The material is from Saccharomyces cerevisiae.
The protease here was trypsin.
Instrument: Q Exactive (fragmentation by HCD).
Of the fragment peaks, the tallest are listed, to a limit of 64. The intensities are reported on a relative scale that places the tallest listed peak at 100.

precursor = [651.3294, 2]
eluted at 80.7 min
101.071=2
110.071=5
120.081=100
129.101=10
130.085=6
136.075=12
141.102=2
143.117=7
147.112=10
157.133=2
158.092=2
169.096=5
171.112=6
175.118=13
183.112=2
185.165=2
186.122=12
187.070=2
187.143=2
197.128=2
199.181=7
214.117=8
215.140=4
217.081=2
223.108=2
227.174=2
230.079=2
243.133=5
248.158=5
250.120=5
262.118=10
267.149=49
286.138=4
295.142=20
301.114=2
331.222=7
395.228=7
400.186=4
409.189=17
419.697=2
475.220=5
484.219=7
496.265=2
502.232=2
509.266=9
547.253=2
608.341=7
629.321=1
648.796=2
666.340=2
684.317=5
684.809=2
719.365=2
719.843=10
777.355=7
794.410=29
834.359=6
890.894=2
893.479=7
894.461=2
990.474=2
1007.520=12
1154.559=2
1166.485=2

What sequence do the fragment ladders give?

A neutral mass of 1300.644 Da follows from the precursor at m/z 651.3294 with charge 2+.

y ions read from the C-terminal end; the starting point is water plus a proton (19.018):
y1 147.112: +128.094 = K
y2 248.158: +101.046 = T
y3 395.228: +147.070 = F
y4 509.266: +114.038 = N
y5 608.341: +99.075 = V
y ion 794.410: +186.069 = perhaps W, or A + D, or E + G (order unknown)
y ion 893.479: +99.069 = V
y ion 1007.520: +114.041 = N
MH+ exceeds the last y ion by 294.13, corresponding to maybe F + F

b series read N-terminus first; origin at a proton (1.007):
b2 295.142: +294.135 = maybe F + F
b3 409.189: +114.047 = N

Result: {294.135}NV{186.069}VNFTK, incomplete where a mass is shown.

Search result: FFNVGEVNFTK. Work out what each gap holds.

FF accounts for the 294.135 gap (calc. 294.137).
GE accounts for the 186.069 gap (calc. 186.064).
The whole peptide comes to 1300.645 Da, against 1300.644 measured.

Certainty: 0.99
Fragment assignments:
147.11,y1
248.16,y2
395.23,y3
509.27,y4
608.34,y5
794.41,y7
893.48,y8
1007.52,y9
295.14,b2
409.19,b3
129.10,y1-H2O
130.09,y1-NH3
719.37,y6-H2O
990.47,y9-NH3
267.15,a2
186.12,internal-NV-CO
187.07,internal-GE
214.12,internal-NV
262.12,internal-FN
286.14,internal-VGE
400.19,internal-NVGE
120.08,Imm-F